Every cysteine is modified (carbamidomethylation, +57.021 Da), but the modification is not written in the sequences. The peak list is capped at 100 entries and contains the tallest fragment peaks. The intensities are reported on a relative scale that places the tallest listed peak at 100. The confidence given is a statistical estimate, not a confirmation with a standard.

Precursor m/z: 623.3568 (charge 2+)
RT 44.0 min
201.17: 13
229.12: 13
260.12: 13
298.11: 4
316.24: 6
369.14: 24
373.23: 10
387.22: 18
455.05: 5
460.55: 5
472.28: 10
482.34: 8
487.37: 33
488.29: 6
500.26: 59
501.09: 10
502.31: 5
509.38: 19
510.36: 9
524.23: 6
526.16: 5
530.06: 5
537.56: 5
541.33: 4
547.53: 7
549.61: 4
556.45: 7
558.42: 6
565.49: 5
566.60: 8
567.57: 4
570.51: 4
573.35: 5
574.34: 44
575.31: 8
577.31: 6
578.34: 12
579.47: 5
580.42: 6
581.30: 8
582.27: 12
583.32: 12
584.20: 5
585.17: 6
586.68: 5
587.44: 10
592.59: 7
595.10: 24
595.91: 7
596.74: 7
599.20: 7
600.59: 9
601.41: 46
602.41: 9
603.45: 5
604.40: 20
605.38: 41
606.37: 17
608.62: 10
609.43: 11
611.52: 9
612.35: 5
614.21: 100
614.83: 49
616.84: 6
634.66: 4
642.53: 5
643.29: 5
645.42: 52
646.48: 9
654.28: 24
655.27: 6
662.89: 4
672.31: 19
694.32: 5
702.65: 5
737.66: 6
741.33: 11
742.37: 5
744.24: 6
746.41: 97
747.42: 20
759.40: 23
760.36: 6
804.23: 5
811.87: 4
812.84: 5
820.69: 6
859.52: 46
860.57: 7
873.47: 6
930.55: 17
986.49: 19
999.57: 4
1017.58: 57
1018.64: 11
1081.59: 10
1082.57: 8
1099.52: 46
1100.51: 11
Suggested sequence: DISALTASNLLK
ID confidence: confident, 99%
Lower-ranked matches: none
Modified residues: none | Calculated mass: 1244.6976 Da | Mass error: +1.1 ppm | Matched intensity: 67% | Bond coverage: 10 of 11 | Cleavage: one end was not made by the enzyme
Matched peaks: {"260.12": "y(2)", "373.23": "y(3)", "487.37": "y(4)", "574.34": "y(5)", "645.42": "y(6)", "746.41": "y(7)", "859.52": "y(8)", "930.55": "y(9)", "1017.58": "y(10)", "509.38": "y(10)²⁺", "229.12": "b(2)", "316.24": "b(3)", "387.22": "b(4)", "500.26": "b(5)", "601.41": "b(6)", "672.31": "b(7)", "759.40": "b(8)", "873.47": "b(9)", "986.49": "b(10)", "1099.52": "b(11)", "999.57": "y(10)-H2O", "298.11": "b(3)-H2O", "369.14": "b(4)-H2O", "482.34": "b(5)-H2O", "654.28": "b(7)-H2O", "741.33": "b(8)-H2O", "1081.59": "b(11)-H2O", "201.17": "a(2)", "472.28": "a(5)", "573.35": "a(6)", "614.21": "precursor-H2O²⁺", "488.29": "y(4) M+1", "501.09": "b(5) M+1", "575.31": "y(5) M+1", "602.41": "b(6) M+1", "646.48": "y(6) M+1", "655.27": "b(7)-H2O M+1", "742.37": "b(8)-H2O M+1", "747.42": "y(7) M+1", "760.36": "b(8) M+1", "860.57": "y(8) M+1", "1018.64": "y(10) M+1", "1100.51": "b(11) M+1"}

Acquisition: Experimental condition: run type: standard; material: synthetic tryptic peptide pool. Mass spectrometer: Orbitrap Fusion ETD. Fragmentation method: CID. The fragment scans are low resolution (about ±0.5 m/z). The peptides are synthetic standards.